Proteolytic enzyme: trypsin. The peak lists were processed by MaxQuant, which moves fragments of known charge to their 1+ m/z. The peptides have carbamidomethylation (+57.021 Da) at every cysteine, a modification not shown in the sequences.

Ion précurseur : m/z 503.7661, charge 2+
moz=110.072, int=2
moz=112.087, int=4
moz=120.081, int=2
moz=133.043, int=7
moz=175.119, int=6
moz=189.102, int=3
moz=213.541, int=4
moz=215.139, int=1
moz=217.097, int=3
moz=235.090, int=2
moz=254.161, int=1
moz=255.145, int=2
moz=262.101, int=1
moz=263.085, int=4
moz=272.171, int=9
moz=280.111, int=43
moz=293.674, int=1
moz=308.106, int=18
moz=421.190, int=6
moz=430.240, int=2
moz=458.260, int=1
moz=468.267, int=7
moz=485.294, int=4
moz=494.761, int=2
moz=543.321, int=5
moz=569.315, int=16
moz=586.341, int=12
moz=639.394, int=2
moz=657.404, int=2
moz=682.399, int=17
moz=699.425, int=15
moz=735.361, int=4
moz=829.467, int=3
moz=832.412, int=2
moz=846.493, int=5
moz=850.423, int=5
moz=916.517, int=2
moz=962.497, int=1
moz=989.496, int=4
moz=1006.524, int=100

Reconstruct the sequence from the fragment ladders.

The precursor ion at m/z 503.7661 carries charge 2+, so its neutral mass is 1005.518 Da.

y ladder, read from the C-terminal end, beginning with water plus a proton (19.018):
y1 175.119: +156.101 = R
y2 272.171: +97.052 = P
y4 485.294: +213.123 = a gap that could be G + R, or N + V
y5 586.341: +101.047 = T
y6 699.425: +113.084 = L/I
y7 846.493: +147.068 = F
The gap from the last y ion to the whole peptide (MH+) is 160.03, which corresponds to C(+57.02)

b ions read from the N-terminal end; the starting point is a proton (1.007):
b2 308.106: +307.099 = a gap that could be C(+57.02) + F
b3 421.190: +113.084 = L/I
b 735.361: +314.171 = a gap that could be K + W
b 832.412: +97.051 = P
Subtracting water and the last b ion from MH+: 156.10 = R

Together the steps give CFLT<213.123>PR, with each open stretch written as its mass. I and L are not distinguished.

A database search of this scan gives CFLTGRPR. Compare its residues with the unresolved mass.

213.123 Da is GR, whose residues add up to 213.123.
Peptide mass: 1005.518 Da (calculated).

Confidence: very high, 99%
Ions assigned: y1 +R = 175.119, y2 +P = 272.171, y4 +GR = 485.294, y5 +T = 586.341, y5^2 = 293.674, y6 +L = 699.425, y7 +F = 846.493, b2 +CF = 308.106, b3 +L = 421.190, b6 +TGR = 735.361, b7 +P = 832.412, y2-H2O = 254.161, y2-NH3 = 255.145, y4-NH3 = 468.267, y5-NH3 = 569.315, y6-NH3 = 682.399, y7-NH3 = 829.467, a1 = 133.043, a2 = 280.111, prec-H2O^2 = 494.761, prec = 1006.524, int. LT = 215.139, Imm-R-NH3 = 112.087, Imm-F = 120.081